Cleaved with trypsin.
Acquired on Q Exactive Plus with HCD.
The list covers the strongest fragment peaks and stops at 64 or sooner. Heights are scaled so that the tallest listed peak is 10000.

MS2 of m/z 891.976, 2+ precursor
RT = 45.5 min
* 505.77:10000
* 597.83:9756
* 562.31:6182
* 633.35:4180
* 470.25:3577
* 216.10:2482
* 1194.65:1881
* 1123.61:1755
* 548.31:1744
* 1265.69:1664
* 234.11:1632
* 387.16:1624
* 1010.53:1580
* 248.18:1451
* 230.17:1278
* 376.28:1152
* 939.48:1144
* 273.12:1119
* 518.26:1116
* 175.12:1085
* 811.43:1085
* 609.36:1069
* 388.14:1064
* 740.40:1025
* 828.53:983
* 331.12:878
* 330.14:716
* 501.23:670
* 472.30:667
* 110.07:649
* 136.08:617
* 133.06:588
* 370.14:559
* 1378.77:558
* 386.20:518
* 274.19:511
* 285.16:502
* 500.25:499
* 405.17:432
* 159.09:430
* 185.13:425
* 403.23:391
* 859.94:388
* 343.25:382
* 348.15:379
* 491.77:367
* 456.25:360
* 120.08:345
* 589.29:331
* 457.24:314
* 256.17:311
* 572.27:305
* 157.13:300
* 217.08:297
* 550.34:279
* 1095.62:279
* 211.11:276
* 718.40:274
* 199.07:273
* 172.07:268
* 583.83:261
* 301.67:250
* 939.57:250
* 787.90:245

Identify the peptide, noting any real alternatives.
[TMT6plex]-IEHMAQALAAIGNTN 99%

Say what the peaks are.
b7^2	505.77
b9^2	597.83
b8^2	562.31
b10^2	633.35
y2-18	216.10
b9	1194.65
b8	1123.61
b10	1265.69
y2	234.11
y4-18	387.16
b7	1010.53
tag ion	230.17
int(GNT)	273.12
y5	518.26
b5	811.43
b3	609.36
y4-17	388.14
b4	740.40
y3-17	331.12
y3-18	330.14
y5-17	501.23
b2	472.30
imm. H	110.07
y1	133.06
b11	1378.77
int(IGNT)	386.20
int(IGN)	285.16
y5-18	500.25
y4	405.17
int(AL)	185.13
b1	343.25
y3	348.15
y6	589.29
int(ALA)	256.17
y6-17	572.27
int(AL-28)	157.13
y2-17	217.08
a8	1095.62
b12^2	718.40
int(GN)	172.07

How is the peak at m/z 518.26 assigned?
m/z 518.26 is y5: the last 5 residues (IGNTN), charge 1+.

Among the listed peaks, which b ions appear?
b1, b2, b3, b4, b5, b7, b8, b9, b10, b11 and b12.

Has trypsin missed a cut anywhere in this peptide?
No.